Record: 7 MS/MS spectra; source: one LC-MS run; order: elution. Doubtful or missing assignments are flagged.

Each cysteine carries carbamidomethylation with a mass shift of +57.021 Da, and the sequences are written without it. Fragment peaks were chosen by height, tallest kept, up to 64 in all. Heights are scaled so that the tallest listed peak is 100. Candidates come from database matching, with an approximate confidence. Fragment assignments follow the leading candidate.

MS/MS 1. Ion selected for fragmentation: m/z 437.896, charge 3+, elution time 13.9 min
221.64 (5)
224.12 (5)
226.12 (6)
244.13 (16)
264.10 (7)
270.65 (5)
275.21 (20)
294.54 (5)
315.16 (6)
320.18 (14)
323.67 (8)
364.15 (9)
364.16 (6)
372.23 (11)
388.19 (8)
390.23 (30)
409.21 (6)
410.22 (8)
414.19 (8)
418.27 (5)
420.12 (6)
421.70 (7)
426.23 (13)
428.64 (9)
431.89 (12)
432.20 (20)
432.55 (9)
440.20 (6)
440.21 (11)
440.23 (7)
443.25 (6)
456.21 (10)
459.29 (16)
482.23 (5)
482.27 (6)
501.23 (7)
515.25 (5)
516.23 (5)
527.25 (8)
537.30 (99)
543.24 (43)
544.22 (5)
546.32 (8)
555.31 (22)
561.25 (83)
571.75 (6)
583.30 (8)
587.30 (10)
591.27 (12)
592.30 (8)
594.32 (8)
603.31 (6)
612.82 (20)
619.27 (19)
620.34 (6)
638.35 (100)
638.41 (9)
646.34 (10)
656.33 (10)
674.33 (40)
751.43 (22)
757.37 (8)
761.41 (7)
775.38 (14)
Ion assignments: 275.21 = y2, 364.15 = internal TFD, 372.23 = y3-18, 388.19 = b7(2+), 390.23 = y3, 414.19 = b4-18, 431.89 = precursor-18(3+), 432.20 = b4, 482.27 = y8-18(2+), 537.30 = y4, 543.24 = b5-18, 544.22 = b5-17, 555.31 = y9(2+), 561.25 = b5, 612.82 = y10(2+), 620.34 = y5-18, 638.35 = y5, 646.34 = a6, 656.33 = b6-18, 674.33 = b6, 751.43 = y6, 757.37 = b7-18, 775.38 = b7
Putative peptide: SDKTEITFDKK
P(correct): 99%
Alternative assignments: none
Mods: none

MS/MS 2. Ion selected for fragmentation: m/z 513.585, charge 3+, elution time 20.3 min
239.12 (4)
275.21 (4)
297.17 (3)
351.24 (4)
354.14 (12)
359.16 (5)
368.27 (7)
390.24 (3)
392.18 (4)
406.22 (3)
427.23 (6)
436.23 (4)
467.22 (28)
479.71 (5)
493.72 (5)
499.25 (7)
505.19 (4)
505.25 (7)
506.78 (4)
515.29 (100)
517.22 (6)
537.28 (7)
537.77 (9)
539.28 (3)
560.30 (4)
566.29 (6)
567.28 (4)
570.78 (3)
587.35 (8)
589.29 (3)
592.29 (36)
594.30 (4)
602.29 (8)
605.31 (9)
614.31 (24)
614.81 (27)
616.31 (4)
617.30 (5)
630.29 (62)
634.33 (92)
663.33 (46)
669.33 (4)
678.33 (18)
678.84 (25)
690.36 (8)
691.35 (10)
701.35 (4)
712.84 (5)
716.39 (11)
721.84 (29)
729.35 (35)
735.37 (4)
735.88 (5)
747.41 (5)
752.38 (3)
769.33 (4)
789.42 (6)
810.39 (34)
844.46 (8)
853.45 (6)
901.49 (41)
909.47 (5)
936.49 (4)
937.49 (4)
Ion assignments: 239.12 = b2, 275.21 = y2, 354.14 = b3, 392.18 = internal DIY, 467.22 = b4, 505.25 = y4, 592.29 = y5, 602.29 = a5, 630.29 = b5, 663.33 = y6, 729.35 = b6, 810.39 = y7, 909.47 = y8
Putative peptide: THDIYVFASDDKK
P(correct): 99%
Alternative assignments: none
Mods: none

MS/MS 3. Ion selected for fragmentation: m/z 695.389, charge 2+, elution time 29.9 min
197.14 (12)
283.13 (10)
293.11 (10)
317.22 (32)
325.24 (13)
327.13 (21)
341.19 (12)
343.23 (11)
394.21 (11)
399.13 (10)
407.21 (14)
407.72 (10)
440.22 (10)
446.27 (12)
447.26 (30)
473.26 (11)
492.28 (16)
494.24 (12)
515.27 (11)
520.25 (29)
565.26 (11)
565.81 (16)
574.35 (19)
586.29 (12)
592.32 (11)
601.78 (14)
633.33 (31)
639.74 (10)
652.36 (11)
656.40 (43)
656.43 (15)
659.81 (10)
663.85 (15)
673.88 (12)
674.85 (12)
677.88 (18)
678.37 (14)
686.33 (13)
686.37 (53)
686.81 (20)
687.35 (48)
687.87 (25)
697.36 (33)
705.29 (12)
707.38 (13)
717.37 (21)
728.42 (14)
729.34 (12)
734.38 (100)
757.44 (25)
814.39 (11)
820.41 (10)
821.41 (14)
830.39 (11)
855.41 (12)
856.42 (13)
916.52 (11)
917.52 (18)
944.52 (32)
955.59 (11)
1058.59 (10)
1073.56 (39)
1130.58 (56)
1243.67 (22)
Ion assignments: 317.22 = y3, 407.21 = b7-18(2+), 446.27 = y4, 520.25 = b4, 633.33 = b5, 656.40 = y6, 734.38 = b6, 757.44 = y7, 916.52 = a8, 944.52 = b8, 1073.56 = b9, 1130.58 = b10, 1243.67 = b11
Putative peptide: ARYEITPLEGLK
P(correct): 99%
Alternative assignments: none
Mods: none

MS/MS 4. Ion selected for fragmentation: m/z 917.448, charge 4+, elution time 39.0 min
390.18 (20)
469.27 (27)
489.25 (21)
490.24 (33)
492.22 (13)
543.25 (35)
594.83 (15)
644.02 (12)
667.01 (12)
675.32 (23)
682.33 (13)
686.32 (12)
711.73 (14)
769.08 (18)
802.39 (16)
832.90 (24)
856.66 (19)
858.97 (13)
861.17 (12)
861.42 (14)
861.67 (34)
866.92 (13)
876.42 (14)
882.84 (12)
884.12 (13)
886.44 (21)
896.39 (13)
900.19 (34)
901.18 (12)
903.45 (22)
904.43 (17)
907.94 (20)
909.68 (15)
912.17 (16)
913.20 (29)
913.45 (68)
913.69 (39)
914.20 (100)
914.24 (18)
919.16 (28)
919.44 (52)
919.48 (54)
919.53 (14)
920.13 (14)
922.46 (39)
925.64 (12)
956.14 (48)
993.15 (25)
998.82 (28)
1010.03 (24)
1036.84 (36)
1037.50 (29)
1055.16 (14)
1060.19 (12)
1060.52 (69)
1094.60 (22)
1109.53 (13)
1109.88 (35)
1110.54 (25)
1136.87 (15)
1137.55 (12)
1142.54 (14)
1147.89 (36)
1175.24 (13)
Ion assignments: 469.27 = y9(2+), 489.25 = b5, 543.25 = b6-17, 644.02 = y18(3+), 802.39 = b8, 884.12 = y25(3+), 903.45 = b9, 913.20 = precursor-17(4+), 913.45 = precursor-17(4+) 13C, 919.53 = y9-18, 1036.84 = b31(3+), 1060.19 = y31(3+)
Putative peptide: AGVNFANQTGGSDFNGISVDKEGITSYHAGLVAELK
P(correct): 45%
Alternative assignments: none

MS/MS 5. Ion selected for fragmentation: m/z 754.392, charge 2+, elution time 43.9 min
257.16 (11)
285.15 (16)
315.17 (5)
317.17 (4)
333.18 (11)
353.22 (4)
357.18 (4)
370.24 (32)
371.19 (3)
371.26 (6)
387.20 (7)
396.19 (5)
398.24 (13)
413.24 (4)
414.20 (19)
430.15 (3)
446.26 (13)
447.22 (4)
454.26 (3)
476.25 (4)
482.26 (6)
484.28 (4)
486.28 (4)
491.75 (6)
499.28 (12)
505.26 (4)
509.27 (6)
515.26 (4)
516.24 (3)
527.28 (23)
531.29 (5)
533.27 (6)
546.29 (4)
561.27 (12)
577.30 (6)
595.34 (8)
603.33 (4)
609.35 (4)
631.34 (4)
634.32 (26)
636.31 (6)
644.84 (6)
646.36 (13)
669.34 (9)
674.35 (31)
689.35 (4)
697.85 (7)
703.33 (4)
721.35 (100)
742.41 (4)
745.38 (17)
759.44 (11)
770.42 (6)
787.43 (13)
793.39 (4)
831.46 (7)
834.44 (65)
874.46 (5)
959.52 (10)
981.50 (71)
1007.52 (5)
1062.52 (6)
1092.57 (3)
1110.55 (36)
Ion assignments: 285.15 = b4, 315.17 = y3-18, 333.18 = y3, 370.24 = a5, 398.24 = b5, 446.26 = y4, 447.22 = internal GLEF, 499.28 = a6, 509.27 = b6-18, 527.28 = b6, 577.30 = y5, 634.32 = y6, 646.36 = a7, 669.34 = y13(2+), 674.35 = b7, 697.85 = y14(2+), 721.35 = y7, 745.38 = precursor-18(2+), 759.44 = a8, 787.43 = b8, 834.44 = y8, 874.46 = b9, 981.50 = y9, 1062.52 = b11, 1110.55 = y10
Putative peptide: LGGGLEFISGMLEGK
P(correct): 99%
Alternative assignments: none
Mods: none

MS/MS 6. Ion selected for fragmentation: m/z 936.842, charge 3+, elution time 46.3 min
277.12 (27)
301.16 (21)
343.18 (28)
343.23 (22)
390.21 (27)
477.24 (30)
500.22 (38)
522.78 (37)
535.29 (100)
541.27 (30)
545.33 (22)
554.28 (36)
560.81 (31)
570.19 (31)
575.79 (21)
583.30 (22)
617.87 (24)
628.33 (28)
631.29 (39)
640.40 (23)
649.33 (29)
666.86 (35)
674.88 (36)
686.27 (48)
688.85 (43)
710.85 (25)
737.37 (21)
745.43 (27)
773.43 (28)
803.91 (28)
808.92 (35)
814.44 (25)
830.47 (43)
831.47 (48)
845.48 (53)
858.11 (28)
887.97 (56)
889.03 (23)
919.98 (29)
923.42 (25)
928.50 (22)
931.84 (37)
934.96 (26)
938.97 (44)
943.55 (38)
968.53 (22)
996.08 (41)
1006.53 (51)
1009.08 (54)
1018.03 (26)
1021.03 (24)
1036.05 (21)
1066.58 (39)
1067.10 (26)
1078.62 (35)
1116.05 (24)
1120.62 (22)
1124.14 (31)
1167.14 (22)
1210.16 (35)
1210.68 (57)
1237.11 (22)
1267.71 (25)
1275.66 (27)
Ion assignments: 277.12 = b2, 390.21 = b3, 545.33 = y10(2+), 745.43 = y15(2+), 830.47 = y17(2+), 923.42 = b8, 943.55 = y19(2+), 1009.08 = y20(2+), 1066.58 = y21(2+), 1210.16 = y24(2+)
Putative peptide: FEISSLDMIIGIAASGNTPYVLGALKK
P(correct): 90%
Alternative assignments: none
Mods: none

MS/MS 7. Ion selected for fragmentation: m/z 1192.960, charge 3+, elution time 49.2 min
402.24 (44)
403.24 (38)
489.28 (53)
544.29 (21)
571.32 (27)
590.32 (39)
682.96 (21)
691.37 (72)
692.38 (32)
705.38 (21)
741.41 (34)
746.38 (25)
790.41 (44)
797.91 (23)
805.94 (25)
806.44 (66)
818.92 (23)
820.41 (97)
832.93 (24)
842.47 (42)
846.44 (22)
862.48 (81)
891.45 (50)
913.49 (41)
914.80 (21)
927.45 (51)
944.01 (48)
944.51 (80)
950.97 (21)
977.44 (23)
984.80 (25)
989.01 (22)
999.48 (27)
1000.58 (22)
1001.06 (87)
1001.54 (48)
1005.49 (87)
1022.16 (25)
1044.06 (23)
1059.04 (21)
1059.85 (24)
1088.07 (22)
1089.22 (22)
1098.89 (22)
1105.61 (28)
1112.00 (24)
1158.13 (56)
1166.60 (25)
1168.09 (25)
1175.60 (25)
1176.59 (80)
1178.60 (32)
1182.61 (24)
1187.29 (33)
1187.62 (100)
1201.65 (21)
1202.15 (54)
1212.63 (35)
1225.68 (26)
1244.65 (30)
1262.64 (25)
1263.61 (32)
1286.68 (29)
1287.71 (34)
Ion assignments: 402.24 = y3, 489.28 = y4, 590.32 = y5, 691.37 = y6, 741.41 = b7, 820.41 = y7, 842.47 = b8, 891.45 = y8, 913.49 = b9, 927.45 = y17(2+), 1005.49 = y9, 1168.09 = y22-17(2+), 1175.60 = y11, 1176.59 = y22(2+), 1187.29 = precursor-17(3+), 1187.62 = precursor-17(3+) 13C, 1225.68 = b12, 1262.64 = y12
Putative peptide: SIAIENLTAQLAGTNIIYISDISGLNAETTSNLR
P(correct): 90%
Alternative assignments: none
Mods: none

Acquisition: The sample material stems from Flavobacterium sp. F52. Conditions of this sample: strain: DSM2064 (UW101); material: whole cells; medium: minimal A medium with xyloglucan. The protein sample was treated with trypsin for digestion. The spectra were recorded on Orbitrap Fusion.